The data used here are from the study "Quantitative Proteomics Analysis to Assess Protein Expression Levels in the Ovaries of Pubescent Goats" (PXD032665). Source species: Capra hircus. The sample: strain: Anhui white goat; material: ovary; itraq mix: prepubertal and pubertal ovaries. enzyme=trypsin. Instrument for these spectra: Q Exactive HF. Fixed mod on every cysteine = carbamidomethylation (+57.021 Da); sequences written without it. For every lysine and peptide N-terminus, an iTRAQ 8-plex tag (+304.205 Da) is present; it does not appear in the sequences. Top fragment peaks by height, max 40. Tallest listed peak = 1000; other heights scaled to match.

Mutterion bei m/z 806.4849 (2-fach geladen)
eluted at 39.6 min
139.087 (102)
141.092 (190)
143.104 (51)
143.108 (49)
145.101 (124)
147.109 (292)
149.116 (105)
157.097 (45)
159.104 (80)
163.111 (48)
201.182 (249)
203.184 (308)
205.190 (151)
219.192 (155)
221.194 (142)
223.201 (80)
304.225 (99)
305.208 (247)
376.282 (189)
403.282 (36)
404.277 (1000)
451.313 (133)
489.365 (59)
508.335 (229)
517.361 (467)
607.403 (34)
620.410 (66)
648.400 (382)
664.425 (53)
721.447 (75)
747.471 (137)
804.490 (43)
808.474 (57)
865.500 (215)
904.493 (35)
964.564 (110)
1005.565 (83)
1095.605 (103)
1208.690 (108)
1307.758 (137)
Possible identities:
1. VIMVGSGGVGK (secure, 99%)
Formula: C57[13C]14H126N18[15N]2O19S | Precursor error: -5.4 ppm | Bond coverage: 10 of 10
Fragment assignments: 404.277 is b1, 517.361 is b2, 648.400 is b3, 305.208 is cleaved tag, 508.335 is y2, 865.500 is y7, 376.282 is a1, 747.471 is b4, 451.313 is y1, 964.564 is y8, 1208.690 is y10, 1095.605 is y9, 1005.565 is b8, 721.447 is y5, 620.410 is a3, 489.365 is a2, 808.474 is y6, 664.425 is y4, 157.097 is internal VG, 804.490 is b5, 607.403 is y3